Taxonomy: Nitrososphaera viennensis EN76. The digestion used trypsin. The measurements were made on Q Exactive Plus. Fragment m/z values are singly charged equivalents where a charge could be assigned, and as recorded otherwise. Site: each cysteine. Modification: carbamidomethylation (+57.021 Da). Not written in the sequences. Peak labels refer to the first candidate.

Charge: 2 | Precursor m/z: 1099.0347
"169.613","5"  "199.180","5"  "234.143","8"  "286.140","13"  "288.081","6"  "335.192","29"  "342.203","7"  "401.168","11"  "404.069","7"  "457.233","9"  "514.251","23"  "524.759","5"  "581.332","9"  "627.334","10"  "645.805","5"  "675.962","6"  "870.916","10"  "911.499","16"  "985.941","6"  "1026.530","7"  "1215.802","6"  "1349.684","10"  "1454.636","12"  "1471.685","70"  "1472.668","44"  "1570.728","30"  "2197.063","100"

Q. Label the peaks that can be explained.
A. a2 at 199.180, y2 at 234.143, int(DGL) at 286.140, int(DDG) at 288.081, y3 at 335.192, b3 at 342.203, int(LDDG) at 401.168, b4 at 457.233, b5 at 514.251, b6 at 627.334, y16 2+ at 870.916, y8 at 911.499, y18 2+ at 985.941, y9 at 1026.530, y13-NH3 at 1454.636, y13 at 1471.685, y14 at 1570.728, parent at 2197.063

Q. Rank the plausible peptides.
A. LLDDGLVSENDDGRYSITSK (prob. 99%)

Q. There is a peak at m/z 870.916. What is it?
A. m/z 870.916: y16 2+, the last 16 residues (GLVSENDDGRYSITSK), charge 2+.

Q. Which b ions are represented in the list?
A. b3, b4, b5 and b6.

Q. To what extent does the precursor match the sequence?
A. That is an error of +0.1 ppm, since the calculated m/z is 1099.0346.